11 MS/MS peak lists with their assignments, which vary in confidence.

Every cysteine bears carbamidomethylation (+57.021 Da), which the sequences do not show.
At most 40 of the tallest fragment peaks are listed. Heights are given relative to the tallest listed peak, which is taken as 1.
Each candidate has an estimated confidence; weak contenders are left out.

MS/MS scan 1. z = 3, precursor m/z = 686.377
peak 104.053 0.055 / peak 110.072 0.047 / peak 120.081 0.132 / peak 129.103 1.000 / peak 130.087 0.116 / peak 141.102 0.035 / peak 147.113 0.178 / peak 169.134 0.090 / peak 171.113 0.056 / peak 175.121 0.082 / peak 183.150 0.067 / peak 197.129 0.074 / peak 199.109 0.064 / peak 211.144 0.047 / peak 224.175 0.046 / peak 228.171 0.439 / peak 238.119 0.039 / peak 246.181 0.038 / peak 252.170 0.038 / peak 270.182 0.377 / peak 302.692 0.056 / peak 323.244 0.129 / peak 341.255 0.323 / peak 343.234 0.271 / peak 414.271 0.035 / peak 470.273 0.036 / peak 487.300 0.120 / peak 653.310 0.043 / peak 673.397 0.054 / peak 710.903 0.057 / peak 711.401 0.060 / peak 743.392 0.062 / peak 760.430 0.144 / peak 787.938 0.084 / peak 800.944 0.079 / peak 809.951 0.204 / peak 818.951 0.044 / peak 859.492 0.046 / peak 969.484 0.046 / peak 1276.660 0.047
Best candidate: unassigned

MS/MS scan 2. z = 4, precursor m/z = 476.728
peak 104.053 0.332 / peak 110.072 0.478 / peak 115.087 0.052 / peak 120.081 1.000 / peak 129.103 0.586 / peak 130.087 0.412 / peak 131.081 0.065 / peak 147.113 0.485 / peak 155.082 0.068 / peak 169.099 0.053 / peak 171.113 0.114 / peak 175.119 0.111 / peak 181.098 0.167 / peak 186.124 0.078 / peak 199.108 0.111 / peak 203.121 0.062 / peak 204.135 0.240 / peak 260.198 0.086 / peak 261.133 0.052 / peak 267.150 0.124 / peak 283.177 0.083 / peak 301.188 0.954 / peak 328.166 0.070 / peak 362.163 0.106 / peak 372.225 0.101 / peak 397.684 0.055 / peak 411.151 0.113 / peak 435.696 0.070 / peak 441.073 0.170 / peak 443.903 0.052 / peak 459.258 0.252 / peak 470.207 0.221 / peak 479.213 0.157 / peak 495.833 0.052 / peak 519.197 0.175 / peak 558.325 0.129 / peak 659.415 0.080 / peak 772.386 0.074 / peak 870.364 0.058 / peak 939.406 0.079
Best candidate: KKSS(ph)PMMPTFMVSAPGK
Confidence: likely
Alternative assignments: KKS(ph)SPMMPTFMVSAPGK [long shot]
The fragments leave the site open.
Peak labels (best match):
147.11 → y1 +K
204.14 → y2 +G
301.19 → y3 +P
372.23 → y4 +A
459.26 → y5 +S
558.33 → y6 +V
129.10 → b2^2+ +KK
870.36 → b7
130.09 → y1-NH3
186.12 → y2-H2O
283.18 → y3-H2O
772.39 → b7-H3PO4
155.08 → int. PG
169.10 → int. AP
171.11 → int. PT-CO
181.10 → int. PT-H2O
199.11 → int. PT
104.05 → immonium M
120.08 → immonium F

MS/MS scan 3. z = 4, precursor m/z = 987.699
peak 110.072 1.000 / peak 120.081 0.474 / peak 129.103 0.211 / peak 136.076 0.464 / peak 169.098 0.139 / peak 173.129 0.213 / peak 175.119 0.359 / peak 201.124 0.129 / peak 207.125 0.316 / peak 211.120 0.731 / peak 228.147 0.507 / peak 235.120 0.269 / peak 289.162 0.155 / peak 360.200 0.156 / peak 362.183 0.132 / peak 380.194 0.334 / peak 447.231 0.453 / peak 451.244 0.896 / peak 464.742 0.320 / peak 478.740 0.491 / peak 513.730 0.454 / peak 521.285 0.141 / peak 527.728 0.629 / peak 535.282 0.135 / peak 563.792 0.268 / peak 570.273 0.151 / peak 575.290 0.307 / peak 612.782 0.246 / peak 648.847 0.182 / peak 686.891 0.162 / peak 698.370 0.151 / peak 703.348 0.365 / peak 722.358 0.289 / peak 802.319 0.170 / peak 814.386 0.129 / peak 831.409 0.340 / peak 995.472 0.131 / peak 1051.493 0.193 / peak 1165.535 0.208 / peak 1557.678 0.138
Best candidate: no reliable match

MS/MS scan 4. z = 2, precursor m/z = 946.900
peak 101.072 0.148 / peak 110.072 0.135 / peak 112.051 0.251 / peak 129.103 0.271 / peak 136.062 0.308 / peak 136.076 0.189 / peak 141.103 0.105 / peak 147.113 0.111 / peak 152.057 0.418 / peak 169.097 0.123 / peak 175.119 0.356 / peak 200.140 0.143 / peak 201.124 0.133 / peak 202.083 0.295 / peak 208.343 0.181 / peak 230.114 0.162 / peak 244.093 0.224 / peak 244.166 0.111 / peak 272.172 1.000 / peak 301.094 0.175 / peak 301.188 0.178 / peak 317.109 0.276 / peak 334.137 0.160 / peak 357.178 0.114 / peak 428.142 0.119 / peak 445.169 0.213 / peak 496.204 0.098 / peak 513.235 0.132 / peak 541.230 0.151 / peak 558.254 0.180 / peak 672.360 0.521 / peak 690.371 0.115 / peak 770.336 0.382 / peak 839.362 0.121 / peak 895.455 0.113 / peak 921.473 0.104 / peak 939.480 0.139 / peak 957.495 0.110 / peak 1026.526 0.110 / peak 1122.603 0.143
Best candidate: SNDQLLS(ph)PTSPPHS(ph)PR
Confidence: toss-up
Alternative assignments: SNDQLLSPTS(ph)PPHS(ph)PR [toss-up]
The fragments leave the site open.
Peak labels (best match):
175.12 → y1 +R
272.17 → y2 +P
770.34 → y6
202.08 → b2 +SN
317.11 → b3 +D
445.17 → b4 +Q
558.25 → b5 +L
672.36 → y6-H3PO4
839.36 → y7-H2O
957.50 → y9-H3PO4
428.14 → b4-NH3
541.23 → b5-NH3
244.09 → int. DQ
357.18 → int. DQL
101.07 → immonium Q
110.07 → immonium H

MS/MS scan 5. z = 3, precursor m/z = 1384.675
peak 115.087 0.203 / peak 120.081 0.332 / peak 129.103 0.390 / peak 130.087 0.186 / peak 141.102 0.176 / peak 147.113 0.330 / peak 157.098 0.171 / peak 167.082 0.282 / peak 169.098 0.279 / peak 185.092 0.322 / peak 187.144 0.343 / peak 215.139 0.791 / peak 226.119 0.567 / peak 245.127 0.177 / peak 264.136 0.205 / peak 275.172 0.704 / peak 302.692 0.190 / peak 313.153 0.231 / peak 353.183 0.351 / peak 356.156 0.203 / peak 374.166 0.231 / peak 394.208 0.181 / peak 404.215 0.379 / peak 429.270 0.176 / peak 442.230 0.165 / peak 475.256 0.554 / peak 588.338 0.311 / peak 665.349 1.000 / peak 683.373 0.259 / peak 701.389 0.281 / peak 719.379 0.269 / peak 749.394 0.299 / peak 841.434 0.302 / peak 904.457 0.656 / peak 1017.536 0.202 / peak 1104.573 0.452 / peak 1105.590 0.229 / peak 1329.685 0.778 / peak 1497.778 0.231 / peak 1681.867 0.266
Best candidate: no peptide assigned

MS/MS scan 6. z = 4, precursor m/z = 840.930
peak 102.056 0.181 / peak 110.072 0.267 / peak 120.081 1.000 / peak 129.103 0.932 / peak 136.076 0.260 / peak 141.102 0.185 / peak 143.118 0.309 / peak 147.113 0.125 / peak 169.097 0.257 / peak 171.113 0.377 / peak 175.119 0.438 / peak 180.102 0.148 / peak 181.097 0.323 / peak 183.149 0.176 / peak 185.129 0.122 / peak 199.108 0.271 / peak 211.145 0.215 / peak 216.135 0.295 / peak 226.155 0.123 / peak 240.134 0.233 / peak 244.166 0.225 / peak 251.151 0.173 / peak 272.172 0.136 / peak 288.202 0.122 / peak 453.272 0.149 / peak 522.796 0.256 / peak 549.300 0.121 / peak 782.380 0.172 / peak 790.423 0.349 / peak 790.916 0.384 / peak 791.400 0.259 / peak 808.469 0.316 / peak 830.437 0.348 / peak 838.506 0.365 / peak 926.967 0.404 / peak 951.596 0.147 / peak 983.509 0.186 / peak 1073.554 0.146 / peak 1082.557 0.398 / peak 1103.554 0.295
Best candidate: unassigned

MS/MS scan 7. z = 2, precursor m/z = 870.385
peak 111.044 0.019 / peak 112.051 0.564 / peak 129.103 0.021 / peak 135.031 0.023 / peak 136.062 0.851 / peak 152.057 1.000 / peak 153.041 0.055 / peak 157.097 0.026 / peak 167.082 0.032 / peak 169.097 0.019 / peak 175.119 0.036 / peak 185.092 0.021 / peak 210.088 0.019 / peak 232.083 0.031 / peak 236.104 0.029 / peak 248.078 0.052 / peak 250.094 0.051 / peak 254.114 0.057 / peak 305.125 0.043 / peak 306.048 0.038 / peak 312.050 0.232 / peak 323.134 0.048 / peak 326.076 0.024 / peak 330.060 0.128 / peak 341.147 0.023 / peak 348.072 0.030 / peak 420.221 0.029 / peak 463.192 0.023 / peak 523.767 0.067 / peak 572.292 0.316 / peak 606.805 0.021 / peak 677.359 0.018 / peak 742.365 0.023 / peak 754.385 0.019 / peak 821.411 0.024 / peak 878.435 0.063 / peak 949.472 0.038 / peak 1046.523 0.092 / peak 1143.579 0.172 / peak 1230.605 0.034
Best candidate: ASS(ph)PSSPPAGGSTGVSSAR
Confidence: likely
Alternative assignments: ASSPSS(ph)PPAGGSTGVSSAR [long shot]; ASSPS(ph)SPPAGGSTGVSSAR [long shot]
The fragments leave the site open.
Peak labels (best match):
175.12 → y1 +R
420.22 → y4 +SSA
677.36 → y7 +TGV
821.41 → y9 +GS
878.44 → y10 +G
949.47 → y11 +A
1046.52 → y12 +P
523.77 → y12^2+
1143.58 → y13 +P
572.29 → y13^2+
1230.61 → y14 +S
326.08 → b3 +ASS(ph)
606.81 → y14-H2O^2+
742.37 → y17-H3PO4^2+

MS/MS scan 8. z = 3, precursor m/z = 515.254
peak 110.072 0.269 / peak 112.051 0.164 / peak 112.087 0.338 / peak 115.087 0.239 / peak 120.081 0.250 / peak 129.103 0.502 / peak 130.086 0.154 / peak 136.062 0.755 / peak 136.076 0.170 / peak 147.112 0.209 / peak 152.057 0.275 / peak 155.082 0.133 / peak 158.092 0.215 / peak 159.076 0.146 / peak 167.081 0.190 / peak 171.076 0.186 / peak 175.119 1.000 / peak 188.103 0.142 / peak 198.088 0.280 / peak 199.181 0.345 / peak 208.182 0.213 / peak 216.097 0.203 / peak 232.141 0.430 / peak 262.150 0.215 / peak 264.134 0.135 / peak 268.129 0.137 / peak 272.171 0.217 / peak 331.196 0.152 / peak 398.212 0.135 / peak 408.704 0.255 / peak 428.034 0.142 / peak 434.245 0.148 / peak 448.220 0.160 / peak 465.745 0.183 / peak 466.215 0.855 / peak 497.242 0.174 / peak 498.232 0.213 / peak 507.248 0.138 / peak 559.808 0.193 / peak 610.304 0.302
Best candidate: no reliable match

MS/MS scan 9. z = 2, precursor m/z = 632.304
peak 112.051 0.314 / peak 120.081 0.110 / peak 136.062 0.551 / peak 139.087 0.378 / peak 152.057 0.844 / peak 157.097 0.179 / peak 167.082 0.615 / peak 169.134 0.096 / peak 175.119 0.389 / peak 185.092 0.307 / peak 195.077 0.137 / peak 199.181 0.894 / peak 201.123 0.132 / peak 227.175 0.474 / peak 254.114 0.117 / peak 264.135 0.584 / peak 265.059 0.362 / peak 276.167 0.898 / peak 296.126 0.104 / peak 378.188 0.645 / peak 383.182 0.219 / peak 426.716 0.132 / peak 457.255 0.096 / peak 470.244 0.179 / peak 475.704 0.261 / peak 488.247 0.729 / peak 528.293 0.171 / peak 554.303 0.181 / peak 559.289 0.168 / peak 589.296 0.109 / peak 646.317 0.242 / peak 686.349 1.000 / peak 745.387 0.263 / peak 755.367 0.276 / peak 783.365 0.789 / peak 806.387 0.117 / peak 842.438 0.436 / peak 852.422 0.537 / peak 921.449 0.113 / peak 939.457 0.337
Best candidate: IISPS(ph)PTPSER
Confidence: near certain
Peak labels:
175.12 → y1 +R
488.25 → y4 +PSE
589.30 → y5 +T
686.35 → y6 +P
475.70 → y8^2+ +PS(ph)
227.18 → b2 +II
470.24 → y4-H2O
755.37 → y7-H3PO4
378.19 → y7-H3PO4^2+
852.42 → y8-H3PO4
426.72 → y8-H3PO4^2+
939.46 → y9-H3PO4
199.18 → a2
157.10 → int. SP-CO
167.08 → int. SP-H2O
185.09 → int. SP
201.12 → int. IS
265.06 → int. PS(ph)

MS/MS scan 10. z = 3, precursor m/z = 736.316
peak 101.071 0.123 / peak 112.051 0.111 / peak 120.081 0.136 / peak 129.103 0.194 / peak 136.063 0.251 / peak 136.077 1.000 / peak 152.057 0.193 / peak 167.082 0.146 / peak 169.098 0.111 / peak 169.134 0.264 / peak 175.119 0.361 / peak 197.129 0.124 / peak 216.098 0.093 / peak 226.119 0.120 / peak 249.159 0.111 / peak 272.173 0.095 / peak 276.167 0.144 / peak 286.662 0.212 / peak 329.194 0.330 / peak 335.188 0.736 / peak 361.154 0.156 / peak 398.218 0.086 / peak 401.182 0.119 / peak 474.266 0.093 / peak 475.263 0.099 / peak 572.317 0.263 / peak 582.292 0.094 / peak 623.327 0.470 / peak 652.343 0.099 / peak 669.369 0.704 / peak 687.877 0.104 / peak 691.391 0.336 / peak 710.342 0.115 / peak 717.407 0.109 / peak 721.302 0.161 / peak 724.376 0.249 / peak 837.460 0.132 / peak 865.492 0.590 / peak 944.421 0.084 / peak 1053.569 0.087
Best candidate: not identified

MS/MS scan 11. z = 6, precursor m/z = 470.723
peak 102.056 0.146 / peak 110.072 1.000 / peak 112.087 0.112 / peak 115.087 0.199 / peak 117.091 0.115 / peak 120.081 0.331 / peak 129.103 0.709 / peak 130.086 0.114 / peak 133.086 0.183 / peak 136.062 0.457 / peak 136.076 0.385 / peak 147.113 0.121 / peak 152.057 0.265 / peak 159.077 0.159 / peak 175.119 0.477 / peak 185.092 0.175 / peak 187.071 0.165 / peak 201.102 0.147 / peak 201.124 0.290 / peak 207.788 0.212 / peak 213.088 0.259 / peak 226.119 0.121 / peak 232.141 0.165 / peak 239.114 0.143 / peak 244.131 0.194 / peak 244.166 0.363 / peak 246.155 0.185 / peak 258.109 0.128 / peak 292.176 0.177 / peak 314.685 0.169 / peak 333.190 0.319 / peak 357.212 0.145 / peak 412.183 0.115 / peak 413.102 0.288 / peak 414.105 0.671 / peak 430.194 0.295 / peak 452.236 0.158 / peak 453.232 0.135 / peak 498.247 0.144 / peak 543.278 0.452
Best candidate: not identified

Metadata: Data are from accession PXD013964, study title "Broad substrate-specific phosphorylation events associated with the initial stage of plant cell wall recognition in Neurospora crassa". Sample from Neurospora crassa. Tandem mass spectra were obtained on Q Exactive.